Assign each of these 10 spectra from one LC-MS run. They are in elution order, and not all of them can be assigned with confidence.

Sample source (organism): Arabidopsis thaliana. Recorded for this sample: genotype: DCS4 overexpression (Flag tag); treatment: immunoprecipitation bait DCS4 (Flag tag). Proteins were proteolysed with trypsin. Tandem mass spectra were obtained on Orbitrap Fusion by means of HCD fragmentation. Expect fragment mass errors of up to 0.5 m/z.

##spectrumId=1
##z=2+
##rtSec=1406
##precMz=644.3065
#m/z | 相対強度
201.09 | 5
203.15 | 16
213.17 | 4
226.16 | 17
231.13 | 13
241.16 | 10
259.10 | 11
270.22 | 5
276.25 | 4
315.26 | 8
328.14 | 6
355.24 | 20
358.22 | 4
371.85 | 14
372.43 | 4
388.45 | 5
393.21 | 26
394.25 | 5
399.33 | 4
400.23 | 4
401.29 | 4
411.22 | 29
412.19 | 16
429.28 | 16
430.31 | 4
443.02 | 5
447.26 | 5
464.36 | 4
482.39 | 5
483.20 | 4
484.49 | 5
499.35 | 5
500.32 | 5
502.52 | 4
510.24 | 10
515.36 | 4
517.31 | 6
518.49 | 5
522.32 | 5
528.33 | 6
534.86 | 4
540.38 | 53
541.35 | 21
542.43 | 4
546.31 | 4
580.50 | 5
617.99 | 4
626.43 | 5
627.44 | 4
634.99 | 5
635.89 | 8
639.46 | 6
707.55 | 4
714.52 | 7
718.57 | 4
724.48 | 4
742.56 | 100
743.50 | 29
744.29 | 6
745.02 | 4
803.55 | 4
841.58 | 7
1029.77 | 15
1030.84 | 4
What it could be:
#1 EESTVPQEGKPS	0.99
Error: -0.4 ppm
Neutral mass: 1286.598 Da
Fragment ions: [(203.15, "y2"), (388.45, "y4"), (517.31, "y5"), (742.56, "y7"), (371.85, "y7++"), (841.58, "y8"), (1029.77, "y10"), (259.10, "b2"), (447.26, "b4"), (546.31, "b5"), (499.35, "y5-H2O"), (500.32, "y5-NH3"), (724.48, "y7-H2O"), (241.16, "b2-H2O"), (328.14, "b3-H2O"), (429.28, "b4-H2O"), (528.33, "b5-H2O"), (231.13, "a2"), (430.31, "b4-H2O 13C"), (743.50, "y7 13C"), (1030.84, "y10 13C")]

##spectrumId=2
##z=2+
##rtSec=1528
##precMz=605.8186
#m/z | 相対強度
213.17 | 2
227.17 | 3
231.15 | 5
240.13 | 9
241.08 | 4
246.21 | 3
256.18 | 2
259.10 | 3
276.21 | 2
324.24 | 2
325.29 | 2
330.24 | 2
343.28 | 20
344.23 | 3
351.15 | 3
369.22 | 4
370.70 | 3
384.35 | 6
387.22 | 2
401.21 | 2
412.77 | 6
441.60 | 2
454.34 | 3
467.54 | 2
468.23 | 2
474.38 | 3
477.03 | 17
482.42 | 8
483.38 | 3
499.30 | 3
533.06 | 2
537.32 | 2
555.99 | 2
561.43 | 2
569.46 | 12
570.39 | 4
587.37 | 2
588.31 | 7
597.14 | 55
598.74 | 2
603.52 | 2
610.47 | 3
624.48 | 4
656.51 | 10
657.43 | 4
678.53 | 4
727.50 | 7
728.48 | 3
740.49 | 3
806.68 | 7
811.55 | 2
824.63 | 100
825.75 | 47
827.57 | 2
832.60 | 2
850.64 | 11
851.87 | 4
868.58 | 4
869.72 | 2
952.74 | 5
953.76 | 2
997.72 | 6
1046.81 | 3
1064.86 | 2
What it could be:
#1 EEKPASPEPVK	0.99
Error: -1.2 ppm
Neutral mass: 1209.623 Da
Fragment ions: [(246.21, "y2"), (343.28, "y3"), (569.46, "y5"), (656.51, "y6"), (727.50, "y7"), (824.63, "y8"), (952.74, "y9"), (477.03, "y9++"), (259.10, "b2"), (387.22, "b3"), (868.58, "b8"), (454.34, "y4-H2O"), (806.68, "y8-H2O"), (369.22, "b3-H2O"), (537.32, "b5-H2O"), (624.48, "b6-H2O"), (850.64, "b8-H2O"), (231.15, "a2"), (597.14, "precursor-H2O++"), (570.39, "y5 13C"), (657.43, "y6 13C"), (728.48, "y7 13C"), (825.75, "y8 13C"), (869.72, "b8 13C"), (953.76, "y9 13C")]

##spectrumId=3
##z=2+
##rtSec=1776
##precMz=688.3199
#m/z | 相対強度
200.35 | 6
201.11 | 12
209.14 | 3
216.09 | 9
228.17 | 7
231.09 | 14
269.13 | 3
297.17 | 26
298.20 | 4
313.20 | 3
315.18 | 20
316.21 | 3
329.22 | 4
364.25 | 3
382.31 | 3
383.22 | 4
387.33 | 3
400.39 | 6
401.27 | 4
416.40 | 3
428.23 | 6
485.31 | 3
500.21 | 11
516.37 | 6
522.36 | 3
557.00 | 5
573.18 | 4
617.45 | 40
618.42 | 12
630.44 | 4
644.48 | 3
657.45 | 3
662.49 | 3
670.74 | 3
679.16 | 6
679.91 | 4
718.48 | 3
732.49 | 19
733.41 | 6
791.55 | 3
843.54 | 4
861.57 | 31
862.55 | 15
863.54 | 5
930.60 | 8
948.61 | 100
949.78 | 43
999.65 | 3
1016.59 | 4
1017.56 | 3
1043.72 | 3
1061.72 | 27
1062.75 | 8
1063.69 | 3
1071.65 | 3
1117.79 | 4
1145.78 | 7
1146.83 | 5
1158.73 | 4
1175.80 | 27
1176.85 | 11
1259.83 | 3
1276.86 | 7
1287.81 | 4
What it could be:
#1 VTNLSEDTREPD	0.99
Error: -0.8 ppm
Neutral mass: 1374.625 Da
Fragment ions: [(231.09, "y2"), (516.37, "y4"), (617.45, "y5"), (732.49, "y6"), (861.57, "y7"), (948.61, "y8"), (1061.72, "y9"), (1175.80, "y10"), (1276.86, "y11"), (201.11, "b2"), (315.18, "b3"), (428.23, "b4"), (644.48, "b6"), (1016.59, "b9"), (1145.78, "b10"), (930.60, "y8-H2O"), (1043.72, "y9-H2O"), (1158.73, "y10-NH3"), (297.17, "b3-H2O"), (999.65, "b9-NH3"), (400.39, "a4"), (618.42, "y5 13C"), (733.41, "y6 13C"), (862.55, "y7 13C"), (949.78, "y8 13C"), (1017.56, "b9 13C"), (1062.75, "y9 13C"), (1146.83, "b10 13C"), (1176.85, "y10 13C")]

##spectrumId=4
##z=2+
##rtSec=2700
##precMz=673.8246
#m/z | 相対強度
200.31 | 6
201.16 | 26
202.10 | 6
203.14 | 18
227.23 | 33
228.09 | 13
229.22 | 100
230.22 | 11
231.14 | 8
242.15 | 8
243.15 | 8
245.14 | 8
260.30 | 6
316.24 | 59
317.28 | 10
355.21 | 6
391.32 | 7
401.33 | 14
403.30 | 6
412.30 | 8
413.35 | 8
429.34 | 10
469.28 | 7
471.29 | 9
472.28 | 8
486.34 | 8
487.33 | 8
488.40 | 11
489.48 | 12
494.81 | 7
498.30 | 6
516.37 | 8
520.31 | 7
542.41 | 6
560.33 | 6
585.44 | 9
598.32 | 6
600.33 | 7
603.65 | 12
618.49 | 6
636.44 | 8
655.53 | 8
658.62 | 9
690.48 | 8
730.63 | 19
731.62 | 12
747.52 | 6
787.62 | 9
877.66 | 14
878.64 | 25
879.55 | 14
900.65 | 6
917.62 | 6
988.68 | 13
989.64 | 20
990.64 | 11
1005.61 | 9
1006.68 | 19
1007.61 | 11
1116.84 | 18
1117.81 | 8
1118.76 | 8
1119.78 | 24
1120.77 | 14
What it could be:
#1 AEDISSSQVNSPL	0.99
Error: -1.1 ppm
Neutral mass: 1345.635 Da
Fragment ions: [(229.22, "y2"), (316.24, "y3"), (201.16, "b2"), (429.34, "b4"), (516.37, "b5"), (690.48, "b7"), (917.62, "b9"), (412.30, "y4-H2O"), (498.30, "b5-H2O"), (401.33, "a4")]

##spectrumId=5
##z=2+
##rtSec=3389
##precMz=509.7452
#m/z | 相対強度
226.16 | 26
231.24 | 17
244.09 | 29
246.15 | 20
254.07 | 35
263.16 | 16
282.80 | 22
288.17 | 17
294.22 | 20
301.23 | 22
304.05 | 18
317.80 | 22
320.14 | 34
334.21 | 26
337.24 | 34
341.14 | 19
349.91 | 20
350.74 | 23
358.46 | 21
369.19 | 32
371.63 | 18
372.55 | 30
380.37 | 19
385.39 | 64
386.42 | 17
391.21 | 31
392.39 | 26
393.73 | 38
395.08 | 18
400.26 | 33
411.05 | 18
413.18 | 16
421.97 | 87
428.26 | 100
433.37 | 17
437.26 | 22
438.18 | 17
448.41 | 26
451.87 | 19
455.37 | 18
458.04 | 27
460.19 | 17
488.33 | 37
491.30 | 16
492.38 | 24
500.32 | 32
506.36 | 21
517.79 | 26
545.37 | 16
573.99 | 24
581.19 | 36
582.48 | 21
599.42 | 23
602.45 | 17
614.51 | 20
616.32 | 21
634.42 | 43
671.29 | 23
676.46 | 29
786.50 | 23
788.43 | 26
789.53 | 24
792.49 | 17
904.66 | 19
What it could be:
#1 DAFGDQPGVL	0.70
Neutral mass: 1017.476 Da
Fragment ions: [(231.24, "y2"), (288.17, "y3"), (385.39, "y4"), (334.21, "b3"), (391.21, "b4"), (506.36, "b5"), (634.42, "b6"), (788.43, "b8"), (616.32, "b6-H2O"), (500.32, "precursor-H2O++"), (386.42, "y4 13C")]

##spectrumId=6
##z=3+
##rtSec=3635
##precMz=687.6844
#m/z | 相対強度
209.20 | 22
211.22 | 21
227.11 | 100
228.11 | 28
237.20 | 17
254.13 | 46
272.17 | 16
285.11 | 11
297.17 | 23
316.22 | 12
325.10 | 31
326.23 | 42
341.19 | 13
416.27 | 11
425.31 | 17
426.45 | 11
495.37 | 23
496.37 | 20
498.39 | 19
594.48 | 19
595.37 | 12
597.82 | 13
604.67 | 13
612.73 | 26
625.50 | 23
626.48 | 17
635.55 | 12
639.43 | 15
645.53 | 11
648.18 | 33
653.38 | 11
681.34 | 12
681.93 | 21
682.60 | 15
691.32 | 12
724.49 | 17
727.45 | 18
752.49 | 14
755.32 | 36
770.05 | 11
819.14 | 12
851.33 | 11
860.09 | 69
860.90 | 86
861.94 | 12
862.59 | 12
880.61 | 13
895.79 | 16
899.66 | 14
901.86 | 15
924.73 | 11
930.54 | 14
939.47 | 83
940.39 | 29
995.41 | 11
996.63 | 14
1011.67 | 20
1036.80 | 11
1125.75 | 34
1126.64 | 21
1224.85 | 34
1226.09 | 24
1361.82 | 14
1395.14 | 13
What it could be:
#1 ALSAPIFHVNGDDVEAVVHA	0.99
Error: -0.6 ppm
Neutral mass: 2060.031 Da
Fragment ions: [(227.11, "y2"), (326.23, "y3"), (425.31, "y4"), (625.50, "y6"), (724.49, "y7"), (1011.67, "y10"), (1125.75, "y11"), (1224.85, "y12"), (1361.82, "y13"), (681.34, "y13++"), (755.32, "y14++"), (860.09, "y16++"), (895.79, "y17++"), (272.17, "b3"), (819.14, "b16++"), (209.20, "y2-H2O"), (682.60, "b7-H2O"), (1126.64, "y11 13C")]

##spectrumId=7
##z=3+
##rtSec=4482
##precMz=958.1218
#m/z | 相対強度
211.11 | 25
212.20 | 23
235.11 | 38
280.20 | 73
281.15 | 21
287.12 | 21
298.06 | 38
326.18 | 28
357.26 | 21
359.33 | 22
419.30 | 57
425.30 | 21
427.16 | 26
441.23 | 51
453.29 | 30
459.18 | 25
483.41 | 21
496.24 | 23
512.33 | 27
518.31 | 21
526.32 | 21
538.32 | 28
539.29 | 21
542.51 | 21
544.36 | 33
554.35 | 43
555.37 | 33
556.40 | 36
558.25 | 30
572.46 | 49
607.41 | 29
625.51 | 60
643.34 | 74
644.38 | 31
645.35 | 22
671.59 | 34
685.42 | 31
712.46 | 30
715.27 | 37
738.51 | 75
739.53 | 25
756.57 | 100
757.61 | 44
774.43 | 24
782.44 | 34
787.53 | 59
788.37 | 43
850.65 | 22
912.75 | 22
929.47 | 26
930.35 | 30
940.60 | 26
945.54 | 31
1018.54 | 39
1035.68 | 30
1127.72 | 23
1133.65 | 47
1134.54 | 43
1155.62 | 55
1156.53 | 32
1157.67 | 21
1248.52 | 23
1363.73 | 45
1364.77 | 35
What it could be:
#1 AITGGATALPLSFVPIDDGFEEDHPSTD	0.99
Error: -0.5 ppm
Neutral mass: 2871.344 Da
Fragment ions: [(235.11, "y2"), (419.30, "y4"), (556.40, "y5"), (671.59, "y6"), (929.47, "y8"), (1133.65, "y10"), (1248.52, "y11"), (1363.73, "y12"), (787.53, "y14++"), (572.46, "b7"), (643.34, "b8"), (756.57, "b9"), (538.32, "y5-H2O"), (1035.68, "b12-H2O"), (644.38, "b8 13C"), (757.61, "b9 13C"), (1134.54, "y10 13C"), (1364.77, "y12 13C")]

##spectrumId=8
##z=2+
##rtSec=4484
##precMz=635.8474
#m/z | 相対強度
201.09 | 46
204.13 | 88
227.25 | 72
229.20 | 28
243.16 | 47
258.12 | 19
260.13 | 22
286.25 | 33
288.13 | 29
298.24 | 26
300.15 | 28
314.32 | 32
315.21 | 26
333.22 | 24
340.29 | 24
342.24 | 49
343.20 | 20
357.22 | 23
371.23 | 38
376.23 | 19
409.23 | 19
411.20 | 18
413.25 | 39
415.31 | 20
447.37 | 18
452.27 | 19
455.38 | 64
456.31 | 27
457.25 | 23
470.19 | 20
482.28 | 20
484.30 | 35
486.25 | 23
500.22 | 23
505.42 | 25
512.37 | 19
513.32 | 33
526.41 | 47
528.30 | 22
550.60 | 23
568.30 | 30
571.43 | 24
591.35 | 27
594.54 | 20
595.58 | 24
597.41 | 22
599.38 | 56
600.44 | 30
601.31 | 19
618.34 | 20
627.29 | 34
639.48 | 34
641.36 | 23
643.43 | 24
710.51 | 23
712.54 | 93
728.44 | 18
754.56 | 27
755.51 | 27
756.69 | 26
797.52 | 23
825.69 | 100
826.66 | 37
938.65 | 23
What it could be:
#1 ILLDIADALEAN	0.99
Error: -1.1 ppm
Neutral mass: 1269.680 Da
Fragment ions: [(204.13, "y2"), (333.22, "y3"), (227.25, "b2"), (340.29, "b3"), (455.38, "b4"), (568.30, "b5"), (639.48, "b6"), (754.56, "b7"), (825.69, "b8"), (938.65, "b9"), (627.29, "precursor-H2O++"), (456.31, "b4 13C"), (826.66, "b8 13C")]

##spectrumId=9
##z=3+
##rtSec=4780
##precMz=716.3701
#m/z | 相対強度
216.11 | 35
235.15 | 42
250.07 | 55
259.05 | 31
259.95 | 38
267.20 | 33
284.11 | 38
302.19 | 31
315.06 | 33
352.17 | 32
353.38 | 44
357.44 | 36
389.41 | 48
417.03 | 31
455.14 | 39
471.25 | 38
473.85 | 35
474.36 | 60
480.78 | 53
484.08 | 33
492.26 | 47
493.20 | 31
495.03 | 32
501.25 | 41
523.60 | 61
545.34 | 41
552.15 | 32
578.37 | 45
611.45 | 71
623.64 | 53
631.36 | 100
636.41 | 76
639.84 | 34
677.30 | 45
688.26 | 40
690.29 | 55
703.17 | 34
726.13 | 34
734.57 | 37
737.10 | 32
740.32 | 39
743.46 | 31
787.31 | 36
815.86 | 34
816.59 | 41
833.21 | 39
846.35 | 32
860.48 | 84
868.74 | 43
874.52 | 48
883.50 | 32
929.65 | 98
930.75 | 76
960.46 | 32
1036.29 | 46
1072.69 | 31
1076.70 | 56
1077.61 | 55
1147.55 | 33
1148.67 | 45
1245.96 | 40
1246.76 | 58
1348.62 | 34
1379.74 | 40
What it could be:
#1 AVSQSTPVTEAFNLADDILR	0.90
Error: -1.0 ppm
Neutral mass: 2146.088 Da
Fragment ions: [(631.36, "y5"), (929.65, "y8"), (1076.70, "y9"), (1147.55, "y10"), (501.25, "b10++"), (816.59, "b16++")]

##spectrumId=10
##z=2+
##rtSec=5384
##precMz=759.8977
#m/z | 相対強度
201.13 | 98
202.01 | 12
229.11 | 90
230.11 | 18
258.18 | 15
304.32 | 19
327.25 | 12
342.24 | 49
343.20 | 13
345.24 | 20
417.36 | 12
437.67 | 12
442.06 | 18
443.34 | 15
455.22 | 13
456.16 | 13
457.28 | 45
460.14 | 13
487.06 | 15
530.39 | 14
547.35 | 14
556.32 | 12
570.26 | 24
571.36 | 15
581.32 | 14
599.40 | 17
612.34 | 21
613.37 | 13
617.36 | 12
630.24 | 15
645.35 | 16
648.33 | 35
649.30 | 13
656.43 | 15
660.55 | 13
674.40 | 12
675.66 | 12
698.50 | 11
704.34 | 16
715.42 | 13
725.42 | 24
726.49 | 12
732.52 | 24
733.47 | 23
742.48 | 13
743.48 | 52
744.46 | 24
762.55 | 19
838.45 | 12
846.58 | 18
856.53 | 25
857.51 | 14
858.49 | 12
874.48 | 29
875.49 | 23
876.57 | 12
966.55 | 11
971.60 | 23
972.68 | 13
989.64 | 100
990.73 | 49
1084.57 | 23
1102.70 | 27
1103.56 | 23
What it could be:
#1 SGLSSDTLLDILDLG	0.99
Error: -1.1 ppm
Neutral mass: 1517.781 Da
Fragment ions: [(304.32, "y3"), (417.36, "y4"), (530.39, "y5"), (645.35, "y6"), (258.18, "b3"), (345.24, "b4"), (547.35, "b6"), (648.33, "b7"), (874.48, "b9"), (989.64, "b10"), (1102.70, "b11"), (327.25, "b4-H2O"), (743.48, "b8-H2O"), (856.53, "b9-H2O"), (971.60, "b10-H2O"), (1084.57, "b11-H2O"), (649.30, "b7 13C"), (744.46, "b8-H2O 13C"), (857.51, "b9-H2O 13C"), (990.73, "b10 13C"), (1103.56, "b11 13C")]